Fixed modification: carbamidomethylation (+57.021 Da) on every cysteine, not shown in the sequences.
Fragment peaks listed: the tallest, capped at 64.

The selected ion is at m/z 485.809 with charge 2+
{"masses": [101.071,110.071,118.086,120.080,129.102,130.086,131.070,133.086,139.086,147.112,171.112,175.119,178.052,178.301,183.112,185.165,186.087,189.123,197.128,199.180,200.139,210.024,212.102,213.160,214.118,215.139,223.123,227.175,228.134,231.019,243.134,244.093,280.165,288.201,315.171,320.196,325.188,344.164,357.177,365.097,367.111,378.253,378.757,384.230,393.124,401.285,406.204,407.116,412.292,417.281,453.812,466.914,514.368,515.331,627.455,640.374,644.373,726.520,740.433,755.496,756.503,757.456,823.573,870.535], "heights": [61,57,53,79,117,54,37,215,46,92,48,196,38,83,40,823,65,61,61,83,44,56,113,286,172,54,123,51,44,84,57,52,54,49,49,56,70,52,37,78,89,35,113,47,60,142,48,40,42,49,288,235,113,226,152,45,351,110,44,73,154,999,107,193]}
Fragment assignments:
y1	175.12
b3-CH4SO	280.17
y2	288.20
b3	344.16
y3	401.29
y7++	412.29
precursor-CH4SO++	453.81
y4	514.37
y5	627.46
y6	726.52
y7	823.57
Peptide call: M[Oxidation]PVLLLLR
Assignment confidence: 90%
Elemental formula: C45H83N11O10S; Calculated mass: 969.6045 Da; Matched intensity: 17%; Cleavages seen: 7 of 7; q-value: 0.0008; Protein: Uncharacterized protein C20orf144 (C20orf144, Q9BQM9); Order not shown by the fragments: none

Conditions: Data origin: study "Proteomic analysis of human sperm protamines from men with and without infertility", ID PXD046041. The sample was taken from Homo sapiens. Conditions of this sample: material: sperm; extract: acid-extracted protamines, gel bands of protamine 1 and 2. Digest: trypsin. Spectra from Orbitrap Fusion Lumos.